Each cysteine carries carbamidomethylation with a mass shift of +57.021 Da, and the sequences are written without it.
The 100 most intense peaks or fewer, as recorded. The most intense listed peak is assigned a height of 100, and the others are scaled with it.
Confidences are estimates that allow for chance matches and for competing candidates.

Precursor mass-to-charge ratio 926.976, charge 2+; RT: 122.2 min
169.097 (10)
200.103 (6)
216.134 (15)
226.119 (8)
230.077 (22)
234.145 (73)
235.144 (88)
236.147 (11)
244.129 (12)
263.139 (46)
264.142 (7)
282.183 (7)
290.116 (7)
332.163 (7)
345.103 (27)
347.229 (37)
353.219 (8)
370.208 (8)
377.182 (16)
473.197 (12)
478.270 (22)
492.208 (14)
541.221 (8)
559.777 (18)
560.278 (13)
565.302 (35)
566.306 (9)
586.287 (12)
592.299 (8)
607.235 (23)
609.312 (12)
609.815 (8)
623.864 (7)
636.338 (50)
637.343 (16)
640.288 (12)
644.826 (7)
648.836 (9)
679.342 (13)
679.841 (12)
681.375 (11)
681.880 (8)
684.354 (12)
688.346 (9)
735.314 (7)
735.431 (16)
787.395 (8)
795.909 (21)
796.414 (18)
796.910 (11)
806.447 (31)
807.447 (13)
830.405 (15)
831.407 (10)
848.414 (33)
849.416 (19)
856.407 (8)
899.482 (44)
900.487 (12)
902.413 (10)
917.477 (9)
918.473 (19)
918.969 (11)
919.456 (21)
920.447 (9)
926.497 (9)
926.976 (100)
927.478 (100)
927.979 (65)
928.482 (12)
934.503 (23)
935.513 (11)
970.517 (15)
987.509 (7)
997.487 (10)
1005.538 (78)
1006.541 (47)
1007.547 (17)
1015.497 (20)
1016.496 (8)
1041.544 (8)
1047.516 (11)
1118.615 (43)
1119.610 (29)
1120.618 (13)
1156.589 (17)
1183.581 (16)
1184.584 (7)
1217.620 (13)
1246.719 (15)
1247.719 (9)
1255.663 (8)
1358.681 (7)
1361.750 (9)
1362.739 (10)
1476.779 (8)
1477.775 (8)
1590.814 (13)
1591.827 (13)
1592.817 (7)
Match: YVNDDKIAQAVASMLSK
How sure: 99%
Alternatives: none close
Modifications: none | Elemental formula: C80H133N21O27S | Calculated mass: 1851.9400 Da | Intensity explained: 80% | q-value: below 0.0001 | Protein match: Oligopeptide/dipeptide ABC transporter, periplasmic substrate-binding protein (SPO3774, Q5LLZ1) | Location: 366-382
Peak assignments:
y2 234.145
y3 347.229
y4 478.270
y5 565.302
y6 636.338
y8 806.447
y9 934.503
y10 1005.538
y11 1118.615
y12 1246.719
y12(2+) 623.864
y13 1361.750
y13(2+) 681.375
y14 1476.779
y15 1590.814
y15(2+) 795.909
b2 263.139
b3 377.182
b4 492.208
b5 607.235
b7 848.414
b8 919.456
b9 1047.516
b10(2+) 559.777
b11 1217.620
b11(2+) 609.312
b12(2+) 644.826
b13(2+) 688.346
y2-H2O 216.134
y9-NH3 917.477
y15-NH3(2+) 787.395
b7-H2O 830.405
b13-H2O(2+) 679.342
a2 235.144
precursor(2+) 926.976
int. AQ 200.103
int. ND 230.077
int. DK 244.129
int. ASM 290.116
int. SML 332.163
int. NDD 345.103
int. AQAV 370.208
int. NDDK 473.197
a2 isotope 236.147
b2 isotope 264.142
b10(2+) isotope 560.278
y5 isotope 566.306
b11(2+) isotope 609.815
y6 isotope 637.343
b13-H2O(2+) isotope 679.841
y13(2+) isotope 681.880
y15(2+) isotope 796.414
y15(2+) 2nd isotope 796.910
y8 isotope 807.447
b7-H2O isotope 831.407
b7 isotope 849.416
precursor(2+) isotope 927.478
precursor(2+) 2nd isotope 927.979
precursor(2+) 3rd isotope 928.482
y9 isotope 935.513
y10 isotope 1006.541
y10 2nd isotope 1007.547
y11 isotope 1119.610
y11 2nd isotope 1120.618
y12 isotope 1247.719
y14 isotope 1477.775
y15 isotope 1591.827
y15 2nd isotope 1592.817

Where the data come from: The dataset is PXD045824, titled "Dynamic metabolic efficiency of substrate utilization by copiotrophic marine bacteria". Organisms in this study: Alteromonas macleodii and Ruegeria pomeroyi DSS-3. Experimental condition: strain: DSS-3; material: cells; medium: acetate. The peptides result from digestion with trypsin. Instrument of acquisition: Orbitrap Fusion.